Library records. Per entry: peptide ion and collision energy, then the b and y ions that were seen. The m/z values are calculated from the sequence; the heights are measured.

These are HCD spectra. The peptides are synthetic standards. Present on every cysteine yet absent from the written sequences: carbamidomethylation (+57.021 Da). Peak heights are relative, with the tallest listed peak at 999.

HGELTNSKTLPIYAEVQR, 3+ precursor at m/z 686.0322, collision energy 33
175.119	150	y1+
195.088	120	b2+
324.130	80	b3+
402.246	30	y3+
437.214	80	b4+
484.743	140	b9++
488.267	130	y8++
531.289	50	y4+
538.262	30	b5+
541.285	50	b10++
602.326	180	y5+
652.305	90	b6+
739.337	140	b7+
765.389	390	y6+
867.432	90	b8+
878.473	150	y7+
960.015	50	y17++
975.526	999	y8+
1081.564	20	b10+
1088.610	100	y9+
1189.658	130	y10+

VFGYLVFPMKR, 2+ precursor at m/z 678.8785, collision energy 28
175.119	30	y1+
247.144	80	b2+
304.166	80	b3+
445.768	20	y7++
467.229	40	b4+
527.299	30	y8++
531.307	100	y4+
555.810	120	y9++
580.313	70	b5+
629.344	100	y10++
679.381	999	b6+
777.444	220	y6+
826.450	10	b7+
890.528	160	y7+
1053.591	20	y8+
1110.613	150	y9+

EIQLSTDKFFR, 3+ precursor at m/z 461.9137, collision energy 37
175.119	420	y1+
243.134	30	b2+
299.179	140	y4++
322.187	390	y2+
356.692	130	y5++
407.216	250	y6++
450.732	559	y7++
469.256	989	y3+
507.274	110	y8++
597.351	999	y4+
712.378	729	y5+
813.425	380	y6+
900.457	769	y7+
1013.541	90	y8+

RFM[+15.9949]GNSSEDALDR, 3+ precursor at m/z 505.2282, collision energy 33
175.119	500	y1+
226.110	80	b3++
290.146	240	y2+
304.177	70	b2+
311.642	60	b5++
355.158	150	b6++
403.230	450	y3+
451.212	220	b3+
474.267	649	y4+
508.234	110	b4+
589.294	999	y5+
622.277	380	b5+
709.309	230	b6+
718.337	549	y6+
796.341	120	b7+
805.369	200	y7+
892.401	90	y8+
1040.410	40	b9+

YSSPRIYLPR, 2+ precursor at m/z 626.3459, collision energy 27
175.119	559	y1+
251.103	160	b2+
272.172	290	y2+
385.256	100	y3+
457.782	410	y7++
501.298	80	y8++
544.814	70	y9++
548.319	210	y4+
591.289	160	b5+
661.403	270	y5+
704.373	90	b6+
867.436	200	b7+
980.520	999	b8+
1077.573	290	b9+

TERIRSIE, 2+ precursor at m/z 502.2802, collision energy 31
148.060	589	y1+
231.098	330	b2+
261.145	160	y2+
328.696	500	b5++
372.212	659	b6++
387.235	999	y6++
428.754	430	b7++
451.756	180	y7++
504.278	250	y4+
617.362	559	y5+

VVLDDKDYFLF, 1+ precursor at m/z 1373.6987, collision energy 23
542.282	50	b5+
670.377	100	b6+
785.404	170	b7+
832.424	60	y6+
947.451	120	y7+
948.467	400	b8+
1062.478	60	y8+
1095.536	639	b9+
1175.562	80	y9+
1208.620	999	b10+

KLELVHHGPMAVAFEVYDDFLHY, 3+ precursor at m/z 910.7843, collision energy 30
182.081	230	y1+
242.186	77	b2+
319.140	653	y2+
429.253	38	b7++
432.224	115	y3+
457.764	77	b8++
486.709	38	y7++
571.811	154	b10++
579.293	154	y4+
607.329	807	b11++
656.863	960	b12++
692.382	999	b13++
694.320	154	y5+
720.440	154	b6+
765.916	538	b14++
809.346	230	y6+
830.437	845	b15++
857.499	154	b7+
879.972	384	b16++
961.503	77	b17++
972.410	500	y7+
1005.956	77	y17++
1019.017	77	b18++
1071.478	384	y8+
1076.530	115	b19++
1150.064	77	b20++
1200.521	192	y9+
1206.606	154	b21++
1213.651	77	b11+
1347.589	230	y10+
1418.626	154	y11+

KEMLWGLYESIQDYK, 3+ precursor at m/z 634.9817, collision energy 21
147.113	80	y1+
258.145	10	b2+
310.176	170	y2+
333.676	20	y5++
344.678	40	b5++
373.189	60	b6++
377.193	80	y6++
389.185	50	b3+
425.203	190	y3+
429.731	140	b7++
441.714	120	y7++
502.269	180	b4+
511.262	130	b8++
523.245	440	y8++
553.262	360	y4+
575.784	160	b9++
579.787	20	y9++
608.298	30	y10++
619.300	100	b10++
666.346	240	y5+
688.349	150	b5+
701.338	40	y11++
739.871	40	b12++
745.370	559	b6+
753.378	899	y6+
757.880	20	y12++
797.385	40	b13++
858.454	999	b7+
882.420	699	y7+
1021.518	240	b8+
1045.484	509	y8+
1150.560	90	b9+
1215.589	40	y10+
1237.592	50	b10+

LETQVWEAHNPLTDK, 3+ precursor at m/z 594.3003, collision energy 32
147.113	200	y1+
243.134	999	b2+
262.140	230	y2+
344.182	80	b3+
363.187	320	y3+
412.717	130	y7++
448.235	170	y8++
472.240	40	b4+
476.271	40	y4+
512.757	120	y9++
571.309	30	b5+
573.324	669	y5+
605.796	669	y10++
655.330	649	y11++
687.367	430	y6+
719.360	160	y12++
769.884	889	y13++
817.894	10	b14++
824.426	370	y7+
834.405	270	y14++
895.463	440	y8+
1024.506	360	y9+
1210.585	519	y10+
1305.622	10	b11+
1309.654	180	y11+

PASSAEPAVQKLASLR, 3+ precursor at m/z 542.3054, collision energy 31
169.097	400	b2+
175.119	60	y1+
256.129	120	b3+
343.161	30	b4+
344.229	40	y6++
375.235	70	y3+
408.259	20	y7++
414.198	40	b5+
446.272	250	y4+
457.793	70	y8++
541.838	999	y10++
543.241	240	b6+
559.356	390	y5+
590.322	10	b12++
606.359	70	y11++
641.878	150	y12++
685.394	200	y13++
687.451	320	y6+
711.331	180	b8+
728.910	809	y14++
764.428	440	y15++
810.399	60	b9+
815.510	330	y7+
914.578	120	y8+
938.458	20	b10+
985.615	70	y9+
1082.668	539	y10+
1211.711	40	y11+
1282.748	20	y12+

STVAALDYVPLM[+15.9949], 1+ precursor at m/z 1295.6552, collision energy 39
166.053	999	y1+
189.087	210	b2+
279.137	736	y2+
288.155	539	b3+
359.193	697	b4+
376.190	880	y3+
430.230	486	b5+
543.314	92	b6+

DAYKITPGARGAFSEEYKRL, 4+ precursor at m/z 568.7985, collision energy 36
132.102	40	y1+
187.071	170	b2+
288.203	130	y2+
290.184	360	y4++
296.160	30	b5++
346.684	10	b6++
350.135	100	b3+
354.706	70	y5++
401.216	20	b12+++
416.298	290	y3+
419.227	40	y6++
462.743	70	y7++
478.230	60	b4+
495.260	10	y13+++
527.611	649	y14+++
536.277	80	y8++
561.293	350	y15+++
579.361	400	y4+
591.314	140	b5+
598.988	130	y16+++
600.306	30	y10++
601.320	100	b12++
641.686	230	y17+++
674.854	120	b13++
692.361	80	b6+
696.041	20	y18+++
708.404	270	y5+
713.875	20	y12++
718.370	110	b14++
742.386	130	y13++
782.891	140	b15++
790.913	999	y14++
837.446	80	y6+
841.436	420	y15++
846.436	30	b8+
847.413	40	b16++
897.979	250	y16++
924.479	40	y7+

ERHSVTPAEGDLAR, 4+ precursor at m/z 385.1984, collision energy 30
175.119	559	y1+
180.124	80	y3++
212.109	30	b3++
237.637	20	y4++
246.156	909	y2+
255.625	110	b4++
266.148	20	y5++
305.159	260	b5++
355.683	999	b6++
359.240	959	y3+
404.209	300	b7++
423.210	90	b3+
439.728	260	b8++
465.238	20	y9++
474.267	310	y4+
504.249	20	b9++
510.242	180	b4+
531.289	769	y5+
609.310	250	b5+
660.331	180	y6+
710.358	509	b6+
878.448	60	b8+